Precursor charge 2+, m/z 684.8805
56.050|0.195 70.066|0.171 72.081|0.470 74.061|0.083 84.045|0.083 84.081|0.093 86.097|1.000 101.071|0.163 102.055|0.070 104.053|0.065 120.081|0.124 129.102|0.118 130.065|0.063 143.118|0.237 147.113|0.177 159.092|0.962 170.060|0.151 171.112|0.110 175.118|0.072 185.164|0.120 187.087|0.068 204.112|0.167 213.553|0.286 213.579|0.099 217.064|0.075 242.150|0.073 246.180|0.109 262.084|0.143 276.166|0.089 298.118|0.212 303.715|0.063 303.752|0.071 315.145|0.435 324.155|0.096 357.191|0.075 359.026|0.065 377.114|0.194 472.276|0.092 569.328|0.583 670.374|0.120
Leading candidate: AVWQLTTPPEVK
Confidence: near certain, 99%
PTMs: none
Formula: C64H101N15O18
Backbone bonds with an ion: 7 of 11
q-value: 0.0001
Residues the ladder does not order: A1-V2, Q4-T6, P9-E10
Interpreted peaks:
56.050|0.195 [?] 70.066|0.171 [imm P] 72.081|0.470 [imm V] 74.061|0.083 [imm T] 84.045|0.083 [imm E-H2O] 84.081|0.093 [imm K-NH3] 86.097|1.000 [imm L/I] 101.071|0.163 [imm Q] 102.055|0.070 [imm E] 104.053|0.065 [?] 120.081|0.124 [?] 129.102|0.118 [y1-H2O+] 130.065|0.063 [?] 143.118|0.237 [a2+] 147.113|0.177 [y1+] 159.092|0.962 [imm W] 170.060|0.151 [?] 171.112|0.110 [b2+] 175.118|0.072 [?] 185.164|0.120 [?] 187.087|0.068 [?] 204.112|0.167 [?] 213.553|0.286 [?] 213.579|0.099 [?] 217.064|0.075 [?] 242.150|0.073 [QL internal] 246.180|0.109 [y2+] 262.084|0.143 [?] 276.166|0.089 [?] 298.118|0.212 [?] 303.715|0.063 [?] 303.752|0.071 [?] 315.145|0.435 [WQ internal] 324.155|0.096 [PPE internal] 357.191|0.075 [b3+] 359.026|0.065 [?] 377.114|0.194 [?] 472.276|0.092 [y4+] 569.328|0.583 [y5+] 670.374|0.120 [y6+]

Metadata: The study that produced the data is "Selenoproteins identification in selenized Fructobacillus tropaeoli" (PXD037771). The sample was sourced from Fructobacillus tropaeoli. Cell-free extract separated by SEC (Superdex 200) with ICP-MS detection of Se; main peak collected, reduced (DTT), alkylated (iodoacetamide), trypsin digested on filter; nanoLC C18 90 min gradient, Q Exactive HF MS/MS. The proteins had been digested by trypsin. Tandem mass spectra were obtained on Q Exactive HF by means of HCD fragmentation.